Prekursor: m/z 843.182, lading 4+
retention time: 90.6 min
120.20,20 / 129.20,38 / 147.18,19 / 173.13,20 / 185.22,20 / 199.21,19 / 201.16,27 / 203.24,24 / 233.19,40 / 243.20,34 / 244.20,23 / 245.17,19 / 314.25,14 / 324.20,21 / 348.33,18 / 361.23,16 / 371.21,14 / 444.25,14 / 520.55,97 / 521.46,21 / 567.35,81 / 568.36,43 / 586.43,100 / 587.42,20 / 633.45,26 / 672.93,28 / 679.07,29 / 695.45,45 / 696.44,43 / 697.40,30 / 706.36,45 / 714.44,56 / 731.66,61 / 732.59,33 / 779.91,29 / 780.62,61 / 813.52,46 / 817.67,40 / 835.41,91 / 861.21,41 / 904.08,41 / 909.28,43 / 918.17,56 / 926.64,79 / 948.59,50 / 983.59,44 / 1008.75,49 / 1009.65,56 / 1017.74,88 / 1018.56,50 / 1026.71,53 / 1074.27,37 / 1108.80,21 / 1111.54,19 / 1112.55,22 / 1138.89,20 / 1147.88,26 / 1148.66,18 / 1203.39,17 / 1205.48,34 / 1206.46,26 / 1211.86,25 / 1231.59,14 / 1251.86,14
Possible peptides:
- QMAQPFHREDQLGLSLLSLEQLESEETLK: probable
PTMs: none | Share of listed intensity explained: 23% | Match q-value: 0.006 | From protein: General transcription and DNA repair factor IIH helicase subunit XPD (ERCC2, P18074) | Measured neutral mass: 3368.699 Da | Order not shown by the fragments: Q1-L16, L17-S18, S24-E26, T27-L28
Assigned peaks: 835.41 y7; 926.64 b16++; 1026.71 b18++; 948.59 y8; 706.36 y6; 129.20 y1-H2O; 1205.48 y10; 1206.46 y10 isotope; 1147.88 b20++; 1211.86 b21++; 120.20 imm(F); 147.18 y1; 361.23 y3; 314.25 b3-NH3

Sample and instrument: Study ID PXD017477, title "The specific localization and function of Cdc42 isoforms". Sample organism: Homo sapiens. Digestion of the proteins employed trypsin. MS/MS on Orbitrap Fusion, fragmentation by HCD. Fragment masses are of low resolution, good to about 0.5 m/z.